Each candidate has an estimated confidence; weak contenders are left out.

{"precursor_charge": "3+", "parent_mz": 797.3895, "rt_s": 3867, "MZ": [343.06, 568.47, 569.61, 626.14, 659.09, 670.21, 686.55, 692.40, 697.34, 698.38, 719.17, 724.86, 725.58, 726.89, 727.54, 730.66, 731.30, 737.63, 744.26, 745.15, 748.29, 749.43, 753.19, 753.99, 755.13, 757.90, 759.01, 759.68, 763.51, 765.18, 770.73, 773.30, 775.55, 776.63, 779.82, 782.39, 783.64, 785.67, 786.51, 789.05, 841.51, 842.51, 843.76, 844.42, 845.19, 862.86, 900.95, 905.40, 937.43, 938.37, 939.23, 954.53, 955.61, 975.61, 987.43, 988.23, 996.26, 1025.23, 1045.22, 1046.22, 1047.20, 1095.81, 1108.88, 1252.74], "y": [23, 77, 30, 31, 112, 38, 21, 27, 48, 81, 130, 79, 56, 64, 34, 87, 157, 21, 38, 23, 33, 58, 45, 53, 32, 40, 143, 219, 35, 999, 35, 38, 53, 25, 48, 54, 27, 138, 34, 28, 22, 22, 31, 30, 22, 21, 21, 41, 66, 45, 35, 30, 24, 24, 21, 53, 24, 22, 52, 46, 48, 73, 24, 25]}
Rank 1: LSTDTGEHLGLQFQQS(ph)PKPAR (prob. 99%)
Mods: phosphorylation on S16
Chemical formula: C100H161N30O36P
Error: +1.6 ppm
Explained intensity: 48%
From protein: Cysteine and glycine-rich protein 3 (Csrp3, P50462)
Position in protein: 80-100
Organism: Mus musculus
Termini: one end was not made by the enzyme
Order taken from the database: T5-H8, G10-Q12, F13-S16, P17-K18, P19-R21
Peak annotations: 343.06 = y3, 568.47 = y5, 569.61 = y5 iso1, 659.09 = y17+++, 698.38 = y19-H3PO4+++, 719.17 = y12++, 730.66 = y19+++, 759.68 = y20+++, 765.18 = prec-H3PO4+++, 775.55 = y13++, 841.51 = b8, 862.86 = b16-H3PO4++, 954.53 = b9, 975.61 = b18-H3PO4++, 1045.22 = y18++, 1252.74 = b12

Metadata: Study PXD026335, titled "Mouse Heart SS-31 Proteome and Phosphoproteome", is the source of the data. Species of origin: Mus musculus. Conditions of this sample: material: heart; extract: phosphopeptide enrichment (Fe-IMAC); method: LTQ Orbitrap Velos, CID ion trap MS/MS. Peptides were generated by digestion with trypsin. Fragmentation: CID. Fragment m/z values are accurate only to about 0.5.